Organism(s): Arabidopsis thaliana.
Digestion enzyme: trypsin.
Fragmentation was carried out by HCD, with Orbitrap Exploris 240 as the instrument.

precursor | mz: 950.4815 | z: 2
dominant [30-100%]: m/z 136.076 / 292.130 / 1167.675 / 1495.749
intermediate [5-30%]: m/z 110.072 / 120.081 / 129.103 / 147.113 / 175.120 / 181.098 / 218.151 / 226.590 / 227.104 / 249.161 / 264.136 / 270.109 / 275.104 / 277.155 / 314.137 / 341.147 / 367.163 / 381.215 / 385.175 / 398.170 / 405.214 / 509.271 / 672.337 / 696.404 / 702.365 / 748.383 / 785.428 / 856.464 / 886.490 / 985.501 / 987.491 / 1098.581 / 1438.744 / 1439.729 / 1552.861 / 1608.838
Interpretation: YQIGPDQIEALYQYAK (very high, 99%)
Mods: none | Molecular formula: C88H130N20O27 | Monoisotopic mass: 1898.9414 Da | Precursor error: +3.7 ppm | Matched intensity: 68% | Backbone bonds with an ion: 12 of 15 | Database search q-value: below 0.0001 | Source protein: Eukaryotic translation initiation factor 3 subunit E (TIF3E1, Q9C5Z3) | Location: 124-139 | Protein's organism: Arabidopsis thaliana | Measured neutral mass: 1898.948 Da | Order not fixed by the main ion series: Y1-Q2, P5-Q7
Assignments:
129.103  y1-H2O
136.076  imm. Y
147.113  y1
218.151  y2
249.161  internal LY-CO
264.136  a2
270.109  internal GPD
275.104  b2-NH3
277.155  internal LY
292.130  b2
341.147  internal PDQ
381.215  y3
398.170  internal GPDQ
405.214  b3
509.271  y4
672.337  y5
748.383  y13^2
785.428  y6
856.464  y7
985.501  y8
1098.581  y9
1438.744  y12
1495.749  y13
1608.838  y14